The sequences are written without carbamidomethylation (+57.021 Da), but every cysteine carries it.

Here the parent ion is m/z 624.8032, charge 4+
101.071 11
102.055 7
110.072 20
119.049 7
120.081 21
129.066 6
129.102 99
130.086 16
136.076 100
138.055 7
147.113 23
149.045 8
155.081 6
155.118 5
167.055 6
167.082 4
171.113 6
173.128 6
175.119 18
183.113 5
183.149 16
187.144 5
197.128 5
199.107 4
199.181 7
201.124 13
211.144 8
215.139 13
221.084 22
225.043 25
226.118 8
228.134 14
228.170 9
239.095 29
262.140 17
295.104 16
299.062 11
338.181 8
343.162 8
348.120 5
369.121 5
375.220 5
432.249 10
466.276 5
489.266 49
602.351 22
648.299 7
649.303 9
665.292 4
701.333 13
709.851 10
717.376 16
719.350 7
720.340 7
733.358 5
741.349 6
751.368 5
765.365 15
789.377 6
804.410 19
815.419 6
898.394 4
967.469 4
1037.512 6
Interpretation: VKAM[Oxidation]EVDERPTEQYSDIGGLDK [very high, 99%]
Modified residues: oxidation on M4 | Molecular formula: C105H170N28O40S | Calculated monoisotopic mass: 2495.1850 Da | Precursor error: -0.5 ppm | Intensity explained: 55% | Protein match: 26S proteasome regulatory subunit 6A (PSMC3, P17980) | Organism: Homo sapiens | Residues whose order the peaks leave open: V1-K2, A3-D7, E8-E12
Labelled peaks:
| m/z | ion |
|---|---|
| 101.071 | immonium Q |
| 102.055 | immonium E |
| 129.102 | y1-H2O |
| 130.086 | y1-NH3 |
| 136.076 | immonium Y |
| 147.113 | y1 |
| 211.144 | b2-NH3 |
| 228.134 | int(IGG) |
| 228.170 | b2 |
| 262.140 | y2 |
| 343.162 | int(DIGG) |
| 348.120 | int(AM[Oxidation]E) |
| 375.220 | y3 |
| 432.249 | y4 |
| 489.266 | y5 |
| 602.351 | y6 |
| 701.333 | b12^2 |
| 717.376 | y7 |
| 765.365 | b13^2 |
| 789.377 | b7 |
| 804.410 | y8 |
| 967.469 | y9 |

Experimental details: The sample derives from Homo sapiens. Sample details: material: primary fibroblasts; treatment: untreated control; extract: nuclear protein fraction; method: LC-MS/MS Q Exactive, data-dependent, label-free. The digest was prepared with trypsin. Frag. method: HCD.